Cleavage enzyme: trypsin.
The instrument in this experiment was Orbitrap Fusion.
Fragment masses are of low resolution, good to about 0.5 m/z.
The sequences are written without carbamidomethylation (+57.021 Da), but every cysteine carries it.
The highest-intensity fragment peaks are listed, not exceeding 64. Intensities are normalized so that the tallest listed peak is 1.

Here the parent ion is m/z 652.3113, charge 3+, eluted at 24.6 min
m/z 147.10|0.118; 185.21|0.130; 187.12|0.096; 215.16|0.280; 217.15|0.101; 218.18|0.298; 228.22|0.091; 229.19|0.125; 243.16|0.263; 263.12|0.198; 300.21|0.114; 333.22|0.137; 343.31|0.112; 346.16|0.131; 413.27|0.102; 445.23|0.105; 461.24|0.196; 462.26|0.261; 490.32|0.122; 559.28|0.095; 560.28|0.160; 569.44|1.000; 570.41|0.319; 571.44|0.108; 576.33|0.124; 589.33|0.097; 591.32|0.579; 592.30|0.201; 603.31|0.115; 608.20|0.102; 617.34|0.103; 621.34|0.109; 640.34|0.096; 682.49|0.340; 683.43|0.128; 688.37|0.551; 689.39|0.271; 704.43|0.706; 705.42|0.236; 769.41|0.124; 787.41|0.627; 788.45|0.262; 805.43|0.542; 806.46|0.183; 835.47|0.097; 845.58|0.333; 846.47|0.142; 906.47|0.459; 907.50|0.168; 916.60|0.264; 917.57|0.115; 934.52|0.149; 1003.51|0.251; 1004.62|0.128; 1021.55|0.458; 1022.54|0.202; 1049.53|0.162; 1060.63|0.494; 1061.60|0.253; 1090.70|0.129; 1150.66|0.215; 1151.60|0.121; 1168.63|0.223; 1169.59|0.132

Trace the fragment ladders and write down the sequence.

The precursor sits at m/z 652.3113 with charge 3+, so the neutral mass is 1953.912 Da.

y fragments, read from the C-terminus, starting with one water and one proton (19.018):
y1 147.10: +128.08 = K/Q
y2 218.18: +71.08 = A
y3 333.22: +115.04 = D
y4 462.26: +129.04 = E
y5 591.32: +129.06 = E
y6 704.43: +113.11 = L/I
y7 805.43: +101.00 = T
y8 906.47: +101.04 = T
y9 1021.55: +115.08 = D
y10 1168.63: +147.08 = F
From the end of the y ladder to the whole peptide (MH+): 786.29 = a stretch that the mass alone does not identify

From a start of one proton (1.007), the b ions read from the N-terminal end:
b2 228.22: +227.21 = perhaps A + R, or K/Q + V, or L/I + N (order unknown)
b3 343.31: +115.09 = D
b5 559.28: +215.97 = perhaps D + T, or E + S (order unknown)
b6 688.37: +129.09 = E
b7 787.41: +99.04 = V
b8 934.52: +147.11 = F
b9 1049.53: +115.01 = D
b10 1150.66: +101.13 = T

Putting the steps together: [gap 227.21]D[gap 215.97]EVFDTTLEEDA(K/Q). This is not a full sequence. I and L are not distinguished.

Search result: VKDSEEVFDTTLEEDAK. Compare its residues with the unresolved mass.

The gap of 227.21 is VK, calculated 227.163.
The gap of 215.97 is SE, calculated 216.075.
Total: 1953.905 Da calculated, 1953.912 Da from the precursor.

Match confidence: high
Matched peaks: 704.43: y6, 787.41: b7, 591.32: y5, 688.37: b6, 805.43: y7, 906.47: y8, 1021.55: y9, 218.18: y2, 689.39: b6 iso1, 462.26: y4, 1003.51: y9-H2O, 705.42: y6 iso1, 1168.63: y10, 1150.66: b10, 1022.54: y9 iso1, 592.30: y5 iso1, 806.46: y7 iso1, 907.50: y8 iso1, 1049.53: b9, 934.52: b8, 333.22: y3, 1169.59: y10 iso1, 1004.62: y9-H2O iso1, 769.41: b7-H2O, 1151.60: b10 iso1, 147.10: y1, 343.31: b3, 617.34: b11-H2O++, 413.27: b4-NH3, 559.28: b5, 228.22: b2